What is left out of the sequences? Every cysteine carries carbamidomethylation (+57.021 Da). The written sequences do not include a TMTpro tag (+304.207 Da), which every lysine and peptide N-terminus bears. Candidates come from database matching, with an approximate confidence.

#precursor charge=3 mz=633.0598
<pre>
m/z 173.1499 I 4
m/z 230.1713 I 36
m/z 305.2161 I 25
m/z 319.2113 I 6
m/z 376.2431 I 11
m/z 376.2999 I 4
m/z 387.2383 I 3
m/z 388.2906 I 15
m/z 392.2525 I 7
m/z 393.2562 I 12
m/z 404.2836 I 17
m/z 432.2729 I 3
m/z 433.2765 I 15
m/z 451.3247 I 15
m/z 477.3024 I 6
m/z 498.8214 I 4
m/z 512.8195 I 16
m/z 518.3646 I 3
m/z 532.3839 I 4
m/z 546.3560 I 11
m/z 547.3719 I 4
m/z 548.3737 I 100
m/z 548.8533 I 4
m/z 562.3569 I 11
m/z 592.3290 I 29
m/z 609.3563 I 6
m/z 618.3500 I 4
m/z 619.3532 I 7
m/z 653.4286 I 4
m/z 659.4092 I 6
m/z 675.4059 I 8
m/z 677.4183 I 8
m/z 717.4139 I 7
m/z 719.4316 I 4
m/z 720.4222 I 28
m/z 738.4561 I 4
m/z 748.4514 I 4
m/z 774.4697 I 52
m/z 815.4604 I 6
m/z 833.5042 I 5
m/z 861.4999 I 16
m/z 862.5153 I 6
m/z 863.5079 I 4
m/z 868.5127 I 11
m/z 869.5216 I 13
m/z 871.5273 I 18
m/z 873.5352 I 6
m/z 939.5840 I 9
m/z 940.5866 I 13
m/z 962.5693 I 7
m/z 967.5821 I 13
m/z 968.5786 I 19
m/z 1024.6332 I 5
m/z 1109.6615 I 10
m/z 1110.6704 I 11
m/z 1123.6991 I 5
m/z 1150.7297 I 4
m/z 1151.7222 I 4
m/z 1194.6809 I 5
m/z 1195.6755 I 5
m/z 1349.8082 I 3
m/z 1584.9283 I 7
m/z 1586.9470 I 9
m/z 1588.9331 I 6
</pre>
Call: ATDKVPEPK, near certain, 99%
Modified residues: only the fixed ones
Precursor mass error: +3.9 ppm
Share of listed intensity explained: 42%
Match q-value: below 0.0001
Neutral mass: 1896.158 Da
Fragment assignments: 305.2161 cleaved tag; 451.3247 y1; 477.3024 b2; 512.8195 b4^2+; 548.3737 y2; 562.3569 b5^2+; 592.3290 b3; 653.4286 y6^2+; 659.4092 y3-H2O; 675.4059 b7^2+; 677.4183 y3; 748.4514 int. TDKV; 774.4697 y4; 873.5352 y5; 1024.6332 b4; 1123.6991 b5; 1349.8082 b7

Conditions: Sample source (organism): Mus musculus. Experimental condition: material: medial prefrontal cortex. Digested with trypsin. The data come from Orbitrap Fusion Lumos.